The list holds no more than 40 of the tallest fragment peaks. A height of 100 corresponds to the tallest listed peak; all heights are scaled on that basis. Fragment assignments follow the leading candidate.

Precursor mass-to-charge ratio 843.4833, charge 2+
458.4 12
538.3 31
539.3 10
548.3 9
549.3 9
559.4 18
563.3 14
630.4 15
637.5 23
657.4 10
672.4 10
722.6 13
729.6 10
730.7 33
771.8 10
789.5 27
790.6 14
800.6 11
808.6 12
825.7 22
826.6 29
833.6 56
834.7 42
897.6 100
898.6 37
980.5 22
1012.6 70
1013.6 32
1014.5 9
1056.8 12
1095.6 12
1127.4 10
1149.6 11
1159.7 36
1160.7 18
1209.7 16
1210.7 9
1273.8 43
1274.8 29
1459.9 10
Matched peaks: 458.4 (y4); 559.4 (y5 +T); 672.4 (y6 +L); 800.6 (y7 +Q); 897.6 (y8 +P); 1012.6 (y9 +D); 1159.7 (y10 +F); 1273.8 (y11 +N); 637.5 (y11^2); 1459.9 (y13 +SV); 730.7 (y13^2); 789.5 (b7); 657.4 (b6-NH3); 790.6 (b7 iso1); 898.6 (y8 iso1); 1013.6 (y9 iso1); 1160.7 (y10 iso1); 1274.8 (y11 iso1)
Candidates, best first:
- LISVNFDPQLTAVLR: 99%
Monoisotopic mass: 1684.9512 Da; Mass error: +0.5 ppm; Explained intensity: 58%; Cleavages seen: 9 of 14; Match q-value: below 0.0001; Observed mass: 1684.952 Da; Order taken from the database: S3-V4, A12-R15

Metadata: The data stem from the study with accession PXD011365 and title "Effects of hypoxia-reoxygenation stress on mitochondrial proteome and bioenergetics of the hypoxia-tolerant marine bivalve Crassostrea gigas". The sample was taken from Magallana gigas. Experimental condition: material: gill mitochondria; extract: phosphoprotein-enriched mitochondrial proteins. The protease used was trypsin. Fragment m/z values are accurate only to about 0.5.